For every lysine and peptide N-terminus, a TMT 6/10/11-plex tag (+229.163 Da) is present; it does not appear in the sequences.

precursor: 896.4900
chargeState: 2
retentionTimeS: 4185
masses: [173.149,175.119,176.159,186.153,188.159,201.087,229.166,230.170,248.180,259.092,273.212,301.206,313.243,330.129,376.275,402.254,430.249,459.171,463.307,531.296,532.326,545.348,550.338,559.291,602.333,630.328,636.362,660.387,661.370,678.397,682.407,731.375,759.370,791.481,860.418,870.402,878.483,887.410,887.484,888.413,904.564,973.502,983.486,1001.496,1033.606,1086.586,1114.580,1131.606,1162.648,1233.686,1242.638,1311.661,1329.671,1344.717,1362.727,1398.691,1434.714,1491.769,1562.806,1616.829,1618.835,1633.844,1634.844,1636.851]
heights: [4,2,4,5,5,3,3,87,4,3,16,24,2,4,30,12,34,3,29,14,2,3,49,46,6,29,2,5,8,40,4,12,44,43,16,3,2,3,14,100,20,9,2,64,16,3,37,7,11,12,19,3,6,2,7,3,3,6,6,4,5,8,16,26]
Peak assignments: 376.275 (y1 +K), 463.307 (y2 +S), 550.338 (y3 +S), 678.397 (y4 +Q), 791.481 (y5 +L), 904.564 (y6 +I), 1033.606 (y7 +E), 1162.648 (y8 +E), 1233.686 (y9 +A), 1362.727 (y10 +E), 1491.769 (y11 +E), 301.206 (b1 +A), 430.249 (b2 +E), 559.291 (b3 +E), 630.328 (b4 +A), 759.370 (b5 +E), 888.413 (b6 +E), 1001.496 (b7 +I), 1114.580 (b8 +L), 1242.638 (b9 +Q), 1329.671 (b10 +S), 532.326 (y3-H2O), 660.387 (y4-H2O), 661.370 (y4-NH3), 1344.717 (y10-H2O), 870.402 (b6-H2O), 983.486 (b7-H2O), 1311.661 (b10-H2O), 1398.691 (b11-H2O), 273.212 (a1), 402.254 (a2), 531.296 (a3), 602.333 (a4), 731.375 (a5), 860.418 (a6), 973.502 (a7), 1086.586 (a8), 887.484 (precursor-H2O(2+)), 201.087 (int. EA), 259.092 (int. EE), 330.129 (int. EEA), 459.171 (int. EEAE), 230.170 (cleaved tag)
Best match: AEEAEEILQSSK
ID confidence: confident, 99%
Calculated monoisotopic mass: 1790.9668 Da | Precursor mass error: -0.7 ppm | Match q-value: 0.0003 | Neutral mass: 1790.965 Da | Order not shown by the fragments: none

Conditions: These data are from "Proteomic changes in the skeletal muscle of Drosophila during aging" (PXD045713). The sample was prepared from Drosophila melanogaster. Sample conditions: run type: fraction series; strain: w1118; material: thorax (skeletal muscle), male; mixed conditions: age 1 week and 8 weeks; fraction: 3. Proteolytic enzyme: trypsin. Data were collected with HCD fragmentation on Orbitrap Fusion.